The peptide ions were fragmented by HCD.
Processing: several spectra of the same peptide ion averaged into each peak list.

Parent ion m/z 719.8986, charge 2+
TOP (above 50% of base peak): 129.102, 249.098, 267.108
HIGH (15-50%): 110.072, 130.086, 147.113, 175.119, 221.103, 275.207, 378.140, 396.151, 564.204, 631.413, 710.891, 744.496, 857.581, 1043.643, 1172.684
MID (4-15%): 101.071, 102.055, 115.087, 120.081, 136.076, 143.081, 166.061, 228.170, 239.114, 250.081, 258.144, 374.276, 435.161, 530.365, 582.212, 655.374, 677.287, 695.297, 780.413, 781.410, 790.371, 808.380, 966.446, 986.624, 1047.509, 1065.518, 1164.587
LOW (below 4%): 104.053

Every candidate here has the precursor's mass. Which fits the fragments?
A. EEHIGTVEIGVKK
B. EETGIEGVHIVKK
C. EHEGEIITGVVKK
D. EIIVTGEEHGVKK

The answer is C. How many b and y ions does each candidate match? 8 for A, 6 for B, 19 for C and 6 for D.

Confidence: very high, 99%
Peak identities:
mz,ion
102.06,a1+
110.07,H immonium
129.10,y1-H2O+
130.09,y1-NH3+
147.11,y1+
228.17,VK internal
239.11,a2+
249.10,b2-H2O+
258.14,TGV internal
267.11,b2+
275.21,y2+
374.28,y3+
378.14,b3-H2O+
396.15,b3+
435.16,b4-H2O+
530.37,y5+
564.20,b5-H2O+
582.21,b5+
631.41,y6+
655.37,y12++
677.29,b6-H2O+
695.30,b6+
710.89,parent-H2O++
744.50,y7+
790.37,b7-H2O+
808.38,b7+
857.58,y8+
966.45,b9+
986.62,y9+
1043.64,y10+
1047.51,b10-H2O+
1065.52,b10+
1164.59,b11+
1172.68,y11+